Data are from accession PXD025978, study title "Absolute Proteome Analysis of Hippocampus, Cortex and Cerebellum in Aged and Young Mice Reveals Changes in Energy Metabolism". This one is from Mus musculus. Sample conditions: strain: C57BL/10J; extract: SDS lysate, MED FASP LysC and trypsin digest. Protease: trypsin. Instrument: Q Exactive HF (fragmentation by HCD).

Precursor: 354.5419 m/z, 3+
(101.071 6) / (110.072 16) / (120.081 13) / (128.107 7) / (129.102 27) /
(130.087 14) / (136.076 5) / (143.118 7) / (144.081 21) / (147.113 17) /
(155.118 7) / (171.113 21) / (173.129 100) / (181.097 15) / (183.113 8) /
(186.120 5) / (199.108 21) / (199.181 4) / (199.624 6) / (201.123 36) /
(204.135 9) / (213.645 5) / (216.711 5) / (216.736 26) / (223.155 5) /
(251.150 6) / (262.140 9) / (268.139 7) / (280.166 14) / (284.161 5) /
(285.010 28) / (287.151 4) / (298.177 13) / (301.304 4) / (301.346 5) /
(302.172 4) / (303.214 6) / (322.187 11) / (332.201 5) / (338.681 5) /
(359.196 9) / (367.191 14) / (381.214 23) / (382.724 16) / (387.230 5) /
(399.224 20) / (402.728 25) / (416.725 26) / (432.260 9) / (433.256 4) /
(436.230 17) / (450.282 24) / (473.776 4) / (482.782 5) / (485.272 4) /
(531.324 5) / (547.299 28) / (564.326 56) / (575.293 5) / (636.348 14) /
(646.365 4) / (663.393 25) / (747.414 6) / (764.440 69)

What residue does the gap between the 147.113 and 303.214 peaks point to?
The difference is 156.101, which corresponds to arginine (R), residue mass 156.101.

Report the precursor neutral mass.
1060.604 Da [(m/z − 1.00728) × 3].

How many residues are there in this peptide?
Residues: 9.

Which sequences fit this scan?
PTVTVNFRK
Certainty: 0.99

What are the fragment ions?
mz,ion
147.113,y1
303.214,y2
450.282,y3
564.326,y4
663.393,y5
332.201,y5^2
764.440,y6
382.724,y6^2
432.260,y7^2
482.782,y8^2
199.108,b2
298.177,b3
399.224,b4
129.102,y1-18
130.087,y1-17
433.256,y3-17
547.299,y4-17
646.365,y5-17
747.414,y6-17
473.776,y8-18^2
181.097,b2-18
280.166,b3-18
381.214,b4-18
171.113,a2
173.129,int. TV-28
183.113,int. TV-18
201.123,int. TV
284.161,int. TVT-18
302.172,int. TVT
120.081,Imm-F

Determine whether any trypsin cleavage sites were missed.
The count is 1, after R8.

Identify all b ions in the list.
b2, b3 and b4.